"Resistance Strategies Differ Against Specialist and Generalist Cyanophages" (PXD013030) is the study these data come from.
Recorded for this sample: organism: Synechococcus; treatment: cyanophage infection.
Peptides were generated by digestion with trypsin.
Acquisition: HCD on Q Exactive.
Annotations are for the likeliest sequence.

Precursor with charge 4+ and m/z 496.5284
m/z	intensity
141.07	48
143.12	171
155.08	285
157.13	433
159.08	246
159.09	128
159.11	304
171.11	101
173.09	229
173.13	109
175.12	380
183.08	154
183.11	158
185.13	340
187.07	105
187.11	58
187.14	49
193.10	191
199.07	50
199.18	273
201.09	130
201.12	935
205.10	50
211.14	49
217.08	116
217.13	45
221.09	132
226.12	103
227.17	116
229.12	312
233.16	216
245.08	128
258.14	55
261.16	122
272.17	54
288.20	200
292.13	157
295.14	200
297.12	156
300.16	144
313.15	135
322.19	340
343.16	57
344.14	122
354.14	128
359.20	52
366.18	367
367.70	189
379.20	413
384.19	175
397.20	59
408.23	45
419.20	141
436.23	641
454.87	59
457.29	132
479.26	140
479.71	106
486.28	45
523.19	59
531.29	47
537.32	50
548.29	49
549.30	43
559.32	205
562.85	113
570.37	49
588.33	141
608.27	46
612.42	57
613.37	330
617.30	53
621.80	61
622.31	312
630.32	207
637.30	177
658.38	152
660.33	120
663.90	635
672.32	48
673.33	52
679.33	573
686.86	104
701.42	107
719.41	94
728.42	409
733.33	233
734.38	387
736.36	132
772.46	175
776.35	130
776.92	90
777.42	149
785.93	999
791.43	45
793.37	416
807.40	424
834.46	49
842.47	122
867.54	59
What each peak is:
  157.13 a(2)
  175.12 y(1)
  185.13 b(2)
  272.17 y(2)
  300.16 b(3)
  344.14 int DLD
  359.20 int TTR
  457.29 y(4)
  562.85 y(10) 2+
  570.37 y(5)
  613.37 y(11) 2+
  663.90 y(12) 2+
  719.41 y(13)-H2O 2+
  728.42 y(13) 2+
  776.92 y(14)-H2O 2+
  777.42 y(14)-NH3 2+
  785.93 y(14) 2+
  842.47 y(15) 2+
  867.54 y(8)
Rank 1: LADLDETTTRPVTLGKPR, confident
Mods: none
Formula: C85H147N25O29
Precursor mass error: +2.4 ppm
Explained intensity: 26%
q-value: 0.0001
Observed mass: 1982.084 Da
Order not fixed by the main ion series: L1-A2, T9-R10, P11-T13, G15-K16